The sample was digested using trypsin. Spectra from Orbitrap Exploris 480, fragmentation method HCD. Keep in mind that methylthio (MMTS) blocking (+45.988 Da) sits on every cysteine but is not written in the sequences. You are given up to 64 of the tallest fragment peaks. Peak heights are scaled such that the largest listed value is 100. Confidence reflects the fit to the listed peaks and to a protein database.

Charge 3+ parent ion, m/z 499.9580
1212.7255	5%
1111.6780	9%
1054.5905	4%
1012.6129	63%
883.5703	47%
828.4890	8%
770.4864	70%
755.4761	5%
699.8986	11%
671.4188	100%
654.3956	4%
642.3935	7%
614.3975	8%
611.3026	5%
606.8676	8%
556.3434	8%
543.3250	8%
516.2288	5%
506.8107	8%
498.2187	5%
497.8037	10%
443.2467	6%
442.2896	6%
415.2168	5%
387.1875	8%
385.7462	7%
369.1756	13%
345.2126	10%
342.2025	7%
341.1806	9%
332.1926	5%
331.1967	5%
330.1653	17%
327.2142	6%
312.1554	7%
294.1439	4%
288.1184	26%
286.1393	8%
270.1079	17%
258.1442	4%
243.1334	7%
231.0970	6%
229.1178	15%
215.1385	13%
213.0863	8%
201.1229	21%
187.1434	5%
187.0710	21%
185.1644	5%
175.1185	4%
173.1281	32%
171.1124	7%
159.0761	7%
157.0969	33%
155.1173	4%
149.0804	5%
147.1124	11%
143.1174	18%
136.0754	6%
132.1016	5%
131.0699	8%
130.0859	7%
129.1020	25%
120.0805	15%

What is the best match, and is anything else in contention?
VGETVELVGLRPTK, confident, 99%

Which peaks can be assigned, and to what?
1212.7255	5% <y11>
1111.6780	9% <y10>
1054.5905	4% <unknown>
1012.6129	63% <y9>
883.5703	47% <y8>
828.4890	8% <unknown>
770.4864	70% <y7>
755.4761	5% <unknown>
699.8986	11% <y13 2+>
671.4188	100% <y6>
654.3956	4% <y6-NH3>
642.3935	7% <unknown>
614.3975	8% <y5>
611.3026	5% <unknown>
606.8676	8% <y11 2+>
556.3434	8% <y10 2+>
543.3250	8% <unknown>
516.2288	5% <unknown>
506.8107	8% <y9 2+>
498.2187	5% <unknown>
497.8037	10% <y9-H2O 2+>
443.2467	6% <internal-TVEL>
442.2896	6% <y8 2+>
415.2168	5% <unknown>
387.1875	8% <b4>
385.7462	7% <y7 2+>
369.1756	13% <b4-H2O>
345.2126	10% <y3>
342.2025	7% <internal-VEL>
341.1806	9% <unknown>
332.1926	5% <unknown>
331.1967	5% <unknown>
330.1653	17% <internal-ETV>
327.2142	6% <internal-GLR>
312.1554	7% <internal-ETV-H2O>
294.1439	4% <unknown>
288.1184	26% <internal-GET>
286.1393	8% <b3>
270.1079	17% <internal-GET-H2O>
258.1442	4% <a3>
243.1334	7% <internal-EL>
231.0970	6% <internal-ET>
229.1178	15% <internal-VE>
215.1385	13% <internal-EL-CO>
213.0863	8% <internal-ET-H2O>
201.1229	21% <internal-TV>
187.1434	5% <unknown>
187.0710	21% <internal-GE>
185.1644	5% <unknown>
175.1185	4% <unknown>
173.1281	32% <internal-TV-CO>
171.1124	7% <internal-GL>
159.0761	7% <internal-GE-CO>
157.0969	33% <b2>
155.1173	4% <unknown>
149.0804	5% <unknown>
147.1124	11% <y1>
143.1174	18% <internal-GL-CO>
136.0754	6% <unknown>
132.1016	5% <unknown>
131.0699	8% <unknown>
130.0859	7% <y1-NH3>
129.1020	25% <a2>
120.0805	15% <unknown>

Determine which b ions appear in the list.
b2, b3 and b4.

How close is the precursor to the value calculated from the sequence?
Theoretical m/z 499.9594; mass error -2.7 ppm.